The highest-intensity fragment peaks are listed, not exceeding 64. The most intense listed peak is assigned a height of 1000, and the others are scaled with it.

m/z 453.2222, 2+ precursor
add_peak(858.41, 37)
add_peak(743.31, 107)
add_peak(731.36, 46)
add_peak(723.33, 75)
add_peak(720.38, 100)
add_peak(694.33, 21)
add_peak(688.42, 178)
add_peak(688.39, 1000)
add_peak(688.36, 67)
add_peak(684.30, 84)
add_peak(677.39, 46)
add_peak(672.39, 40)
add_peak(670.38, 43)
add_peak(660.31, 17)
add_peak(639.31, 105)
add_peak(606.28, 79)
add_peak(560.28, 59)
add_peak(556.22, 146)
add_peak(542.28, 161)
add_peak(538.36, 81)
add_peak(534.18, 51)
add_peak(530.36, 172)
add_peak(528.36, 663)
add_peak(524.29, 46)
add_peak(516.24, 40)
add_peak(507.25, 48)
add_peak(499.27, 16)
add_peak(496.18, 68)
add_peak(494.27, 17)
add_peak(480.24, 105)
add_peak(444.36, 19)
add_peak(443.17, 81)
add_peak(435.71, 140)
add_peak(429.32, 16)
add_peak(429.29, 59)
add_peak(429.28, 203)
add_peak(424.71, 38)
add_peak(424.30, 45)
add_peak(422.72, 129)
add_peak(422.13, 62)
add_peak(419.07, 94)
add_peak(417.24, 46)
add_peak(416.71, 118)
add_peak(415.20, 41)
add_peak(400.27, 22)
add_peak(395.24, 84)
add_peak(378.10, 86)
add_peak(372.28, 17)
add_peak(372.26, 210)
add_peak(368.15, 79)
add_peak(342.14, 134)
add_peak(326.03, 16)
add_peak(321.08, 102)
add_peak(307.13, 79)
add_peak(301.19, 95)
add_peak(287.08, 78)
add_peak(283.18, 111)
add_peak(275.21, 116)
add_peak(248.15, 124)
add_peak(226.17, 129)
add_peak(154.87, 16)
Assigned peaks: 275.21 -> y2 | 283.18 -> int GPK | 372.26 -> y3 | 378.10 -> b3 | 424.71 -> y7++ | 429.28 -> y4 | 528.36 -> y5 | 534.18 -> b5 | 688.39 -> y6
Top candidate: GC[+57.0215]C[+57.0215]VGPKK
Confidence: very high
Not ruled out: none
Molecular formula: C36H64N12O11S2 | Theoretical neutral mass: 904.4259 Da | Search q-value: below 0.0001 | Observed mass: 904.430 Da | Order not shown by the fragments: none

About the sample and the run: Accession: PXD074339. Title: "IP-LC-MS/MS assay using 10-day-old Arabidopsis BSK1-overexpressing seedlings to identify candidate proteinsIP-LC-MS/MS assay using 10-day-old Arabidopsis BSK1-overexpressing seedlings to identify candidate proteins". Taxon: Arabidopsis thaliana. Sample conditions: material: seedlings; time: 10 days; extract: anti-GFP immunoprecipitation. enzyme=trypsin. MS instrument: timsTOF Pro | fragmentation: CID.